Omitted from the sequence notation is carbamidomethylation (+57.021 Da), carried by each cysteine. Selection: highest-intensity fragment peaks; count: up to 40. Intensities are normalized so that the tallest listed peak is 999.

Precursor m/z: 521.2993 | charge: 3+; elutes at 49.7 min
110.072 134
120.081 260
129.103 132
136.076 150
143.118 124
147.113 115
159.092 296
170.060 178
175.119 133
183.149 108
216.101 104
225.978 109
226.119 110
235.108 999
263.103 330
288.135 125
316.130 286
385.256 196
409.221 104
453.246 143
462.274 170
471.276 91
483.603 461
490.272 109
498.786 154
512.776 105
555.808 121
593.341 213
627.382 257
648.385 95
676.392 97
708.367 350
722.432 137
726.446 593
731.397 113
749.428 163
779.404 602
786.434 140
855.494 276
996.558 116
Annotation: 175.119 y1 +R | 786.434 y6 | 996.558 y8 +PL | 498.786 y8++ | 555.808 y9++ +N | 676.392 y12++ +AGI | 483.603 y13+++ +P | 722.432 y6-CH4SO | 490.272 y8-NH3++ | 183.149 a2 | 110.072 immonium H
Potential peptides:
  LPAGINPLTLHIM[+15.9949]R (very likely)
PTMs: oxidation on M13
Formula: C70H120N20O18S
Calculated monoisotopic mass: 1560.8810 Da
Precursor error: -3.2 ppm
Intensity explained: 20%
Bond coverage: 6 of 13
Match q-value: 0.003
Precursor neutral mass: 1560.876 Da
Probable second peptide in the scan: WEVLEPLR, 2+, precursor 521.29. Ions: 316.130 b2 | 385.256 y3 | 627.382 y5 | 726.446 y6 | 855.494 y7

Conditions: Sampled organism(s): Scophthalmus maximus. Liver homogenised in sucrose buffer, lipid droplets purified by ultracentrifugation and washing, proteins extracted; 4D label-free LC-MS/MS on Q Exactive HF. Recorded for this sample: material: liver lipid droplets; time: 48 hours post-injection; treatment: PBS injection (control). Digestion was done with trypsin. The peptide ions were fragmented by HCD; the mass spectrometer was Q Exactive HF.